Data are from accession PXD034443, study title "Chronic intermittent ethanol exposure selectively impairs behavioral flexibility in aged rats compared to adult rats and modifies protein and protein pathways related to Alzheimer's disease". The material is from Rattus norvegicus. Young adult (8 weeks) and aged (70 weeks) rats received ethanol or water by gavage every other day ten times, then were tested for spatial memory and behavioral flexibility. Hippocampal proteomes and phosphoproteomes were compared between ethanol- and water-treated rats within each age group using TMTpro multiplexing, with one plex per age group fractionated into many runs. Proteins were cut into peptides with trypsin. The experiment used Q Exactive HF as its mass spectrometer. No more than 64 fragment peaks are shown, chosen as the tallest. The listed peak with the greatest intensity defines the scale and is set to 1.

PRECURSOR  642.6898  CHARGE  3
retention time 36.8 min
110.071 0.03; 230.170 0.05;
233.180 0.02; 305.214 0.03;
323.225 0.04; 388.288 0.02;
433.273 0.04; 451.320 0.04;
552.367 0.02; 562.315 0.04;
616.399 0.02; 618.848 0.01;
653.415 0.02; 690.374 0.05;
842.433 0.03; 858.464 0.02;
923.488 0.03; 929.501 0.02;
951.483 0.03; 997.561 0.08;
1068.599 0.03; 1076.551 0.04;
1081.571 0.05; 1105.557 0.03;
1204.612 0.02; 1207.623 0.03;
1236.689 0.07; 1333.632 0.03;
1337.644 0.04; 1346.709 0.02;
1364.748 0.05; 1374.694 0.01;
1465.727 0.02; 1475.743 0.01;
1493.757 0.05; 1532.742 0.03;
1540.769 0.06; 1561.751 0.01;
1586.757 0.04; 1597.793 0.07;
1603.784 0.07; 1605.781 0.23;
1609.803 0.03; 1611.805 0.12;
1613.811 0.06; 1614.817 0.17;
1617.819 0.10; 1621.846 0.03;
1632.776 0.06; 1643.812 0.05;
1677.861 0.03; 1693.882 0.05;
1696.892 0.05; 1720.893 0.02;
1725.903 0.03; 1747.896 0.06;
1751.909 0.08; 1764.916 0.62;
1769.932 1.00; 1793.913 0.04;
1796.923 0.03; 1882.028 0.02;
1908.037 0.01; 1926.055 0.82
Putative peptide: none found